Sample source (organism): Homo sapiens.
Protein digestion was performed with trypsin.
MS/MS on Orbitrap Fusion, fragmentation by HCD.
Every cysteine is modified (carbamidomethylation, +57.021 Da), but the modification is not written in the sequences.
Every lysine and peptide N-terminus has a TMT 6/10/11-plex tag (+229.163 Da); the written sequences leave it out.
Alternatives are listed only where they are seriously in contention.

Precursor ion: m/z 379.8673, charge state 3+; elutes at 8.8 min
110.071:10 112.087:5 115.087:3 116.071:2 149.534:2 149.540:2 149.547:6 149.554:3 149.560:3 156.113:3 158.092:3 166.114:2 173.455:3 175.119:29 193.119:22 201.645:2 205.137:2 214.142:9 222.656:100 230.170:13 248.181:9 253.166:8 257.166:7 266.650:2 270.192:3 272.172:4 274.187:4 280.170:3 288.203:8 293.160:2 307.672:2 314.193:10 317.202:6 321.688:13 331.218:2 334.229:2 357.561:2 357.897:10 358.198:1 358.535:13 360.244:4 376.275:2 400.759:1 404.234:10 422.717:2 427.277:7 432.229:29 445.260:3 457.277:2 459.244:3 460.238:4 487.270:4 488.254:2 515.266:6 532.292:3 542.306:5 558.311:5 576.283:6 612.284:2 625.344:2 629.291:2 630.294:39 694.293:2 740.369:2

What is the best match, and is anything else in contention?
1. SDM[Oxidation]DLRR	99%

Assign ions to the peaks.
{"112.09": "Imm-R-17", "158.09": "y1-17", "166.11": "y2(2+)", "175.12": "y1", "214.14": "y3-17(2+)", "222.66": "y3(2+)", "230.17": "intact tag", "270.19": "int LR", "280.17": "y4(2+)", "314.19": "y2-17", "317.20": "b1", "331.22": "y2", "358.54": "precursor-64(3+)", "404.23": "a2", "427.28": "y3-17", "432.23": "b2", "515.27": "b3-64", "542.31": "y4-17", "630.29": "b4-64", "694.29": "b4"}